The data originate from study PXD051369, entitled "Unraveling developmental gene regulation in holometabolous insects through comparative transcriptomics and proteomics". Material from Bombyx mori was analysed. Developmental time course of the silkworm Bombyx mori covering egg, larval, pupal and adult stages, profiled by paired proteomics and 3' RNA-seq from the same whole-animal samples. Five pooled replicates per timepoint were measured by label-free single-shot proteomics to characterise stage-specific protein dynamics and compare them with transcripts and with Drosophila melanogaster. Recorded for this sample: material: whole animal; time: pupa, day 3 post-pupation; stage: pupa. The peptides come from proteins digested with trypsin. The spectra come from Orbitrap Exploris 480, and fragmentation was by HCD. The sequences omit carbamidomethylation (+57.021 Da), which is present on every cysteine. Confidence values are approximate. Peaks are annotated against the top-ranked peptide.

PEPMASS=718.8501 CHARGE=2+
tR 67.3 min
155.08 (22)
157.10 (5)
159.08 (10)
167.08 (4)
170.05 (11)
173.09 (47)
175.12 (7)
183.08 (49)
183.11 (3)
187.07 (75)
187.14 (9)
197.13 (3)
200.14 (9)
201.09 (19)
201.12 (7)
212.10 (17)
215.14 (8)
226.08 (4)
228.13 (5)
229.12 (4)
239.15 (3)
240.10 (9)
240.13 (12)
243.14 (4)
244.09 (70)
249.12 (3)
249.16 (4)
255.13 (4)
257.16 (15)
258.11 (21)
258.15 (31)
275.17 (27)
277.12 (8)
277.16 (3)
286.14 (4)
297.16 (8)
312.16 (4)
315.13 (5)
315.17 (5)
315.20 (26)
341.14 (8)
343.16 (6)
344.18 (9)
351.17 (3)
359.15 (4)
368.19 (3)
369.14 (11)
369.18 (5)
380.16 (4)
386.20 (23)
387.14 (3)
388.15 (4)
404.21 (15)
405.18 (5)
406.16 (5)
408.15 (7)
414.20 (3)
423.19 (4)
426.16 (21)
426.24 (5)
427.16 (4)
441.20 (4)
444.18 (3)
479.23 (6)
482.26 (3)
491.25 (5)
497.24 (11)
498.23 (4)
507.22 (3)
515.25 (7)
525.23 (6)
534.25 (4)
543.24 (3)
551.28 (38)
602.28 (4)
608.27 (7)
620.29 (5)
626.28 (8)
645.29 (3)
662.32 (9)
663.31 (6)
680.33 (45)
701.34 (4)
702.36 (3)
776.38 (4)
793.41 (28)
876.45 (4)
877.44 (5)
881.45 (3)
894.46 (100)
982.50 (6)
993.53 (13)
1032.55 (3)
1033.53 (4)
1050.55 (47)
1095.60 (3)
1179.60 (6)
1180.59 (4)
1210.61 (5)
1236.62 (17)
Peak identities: GV internal = 157.10 | GE-CO internal = 159.08 | a2 = 173.09 | b2-H2O = 183.08 | VT-H2O internal = 183.11 | GE internal = 187.07 | TI-CO internal = 187.14 | TI-H2O internal = 197.13 | b2 = 201.09 | VT internal = 201.12 | TI internal = 215.14 | GEG-H2O internal = 226.08 | b3-H2O = 240.10 | IE internal = 243.14 | GEG internal = 244.09 | EF-CO internal = 249.12 | y2-H2O = 257.16 | b3 = 258.11 | y2-NH3 = 258.15 | y2 = 275.17 | EF internal = 277.12 | EGV internal = 286.14 | AGEG internal = 315.13 | GEGV internal = 343.16 | TIE internal = 344.18 | b4-H2O = 369.14 | y3-H2O = 386.20 | y3 = 404.21 | FEQ internal = 405.18 | EFE internal = 406.16 | b5-H2O = 426.16 | TIEF internal = 491.25 | a6 = 515.25 | b6-H2O = 525.23 | b6 = 543.24 | y4 = 551.28 | b7-H2O = 626.28 | y5-H2O = 662.32 | y5 = 680.33 | y6-NH3 = 776.38 | y6 = 793.41 | y7-H2O = 876.45 | y7 = 894.46 | y8 = 993.53 | y9-H2O = 1032.55 | y9-NH3 = 1033.53 | y9 = 1050.55 | y10 = 1179.60 | y11 = 1236.62
Peptide call: EAGEGVTIEFEQK
How sure: 99%
Modifications: none
Chemical formula: C62H97N15O24
Precursor mass error: +1.8 ppm
Share of listed intensity explained: 74%
Backbone bonds with an ion: 10 of 12
Residues whose order the peaks leave open: E1-A2, Q12-K13